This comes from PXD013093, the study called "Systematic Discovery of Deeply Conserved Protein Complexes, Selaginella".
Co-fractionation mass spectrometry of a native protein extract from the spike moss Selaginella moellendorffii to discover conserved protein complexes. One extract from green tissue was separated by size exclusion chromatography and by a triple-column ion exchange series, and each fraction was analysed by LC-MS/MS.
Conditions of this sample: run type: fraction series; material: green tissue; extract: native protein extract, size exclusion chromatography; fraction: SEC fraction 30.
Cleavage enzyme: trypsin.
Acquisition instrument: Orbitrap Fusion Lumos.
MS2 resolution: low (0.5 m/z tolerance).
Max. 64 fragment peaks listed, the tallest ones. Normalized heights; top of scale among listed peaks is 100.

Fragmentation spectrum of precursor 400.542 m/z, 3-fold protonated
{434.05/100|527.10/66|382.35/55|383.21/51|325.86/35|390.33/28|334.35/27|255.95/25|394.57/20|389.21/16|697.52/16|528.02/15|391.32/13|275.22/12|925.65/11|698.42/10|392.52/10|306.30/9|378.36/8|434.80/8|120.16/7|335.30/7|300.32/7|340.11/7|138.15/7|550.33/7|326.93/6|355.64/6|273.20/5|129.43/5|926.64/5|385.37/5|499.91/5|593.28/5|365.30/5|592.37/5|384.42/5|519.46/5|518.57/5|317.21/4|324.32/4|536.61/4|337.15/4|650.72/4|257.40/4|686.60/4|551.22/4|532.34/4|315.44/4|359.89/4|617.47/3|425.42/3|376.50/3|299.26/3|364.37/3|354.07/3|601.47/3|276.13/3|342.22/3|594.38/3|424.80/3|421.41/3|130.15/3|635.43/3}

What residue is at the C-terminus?
Lysine, K.

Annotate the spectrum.
y(2) +KK 275.22 | y(3) +D 390.33 | y(5)++ +FI 325.86 | y(6)+++ +D 255.95 | y(7)++ +T 434.05 | y(8)++ +W 527.10 | b(2) +FW 334.35 | b(4) +TD 550.33 | b(5) +F 697.52 | b(7) +ID 925.65 | a(2) 306.30 | precursor-H2O+++ 394.57 | b(7) M+1 926.64

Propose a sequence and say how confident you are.
FWTDFIDKK - high, 99%